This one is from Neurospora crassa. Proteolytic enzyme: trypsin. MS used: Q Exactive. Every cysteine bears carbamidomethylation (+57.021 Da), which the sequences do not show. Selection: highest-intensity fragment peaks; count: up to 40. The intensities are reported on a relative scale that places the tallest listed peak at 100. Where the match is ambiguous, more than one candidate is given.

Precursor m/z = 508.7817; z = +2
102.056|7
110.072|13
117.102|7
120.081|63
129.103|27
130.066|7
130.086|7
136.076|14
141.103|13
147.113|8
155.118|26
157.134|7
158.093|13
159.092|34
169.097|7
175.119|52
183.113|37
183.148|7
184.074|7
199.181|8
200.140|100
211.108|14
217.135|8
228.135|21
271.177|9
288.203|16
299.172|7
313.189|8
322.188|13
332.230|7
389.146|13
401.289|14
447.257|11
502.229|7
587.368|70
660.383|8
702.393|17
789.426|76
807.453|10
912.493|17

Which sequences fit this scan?
NLSDWLLR 99%

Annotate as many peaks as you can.
200.140 -> a(2) | 789.426 -> y(6) | 587.368 -> y(4) | 175.119 -> y(1) | 159.092 -> immonium W | 228.135 -> b(2) | 702.393 -> y(5) | 288.203 -> y(2) | 401.289 -> y(3) | 211.108 -> b(2)-NH3 | 389.146 -> internal SDW | 158.093 -> y(1)-NH3 | 271.177 -> y(2)-NH3 | 502.229 -> internal LSDW

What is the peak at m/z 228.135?
Assignment for m/z 228.135: b(2), i.e. the first 2 residues (NL), charge 1+.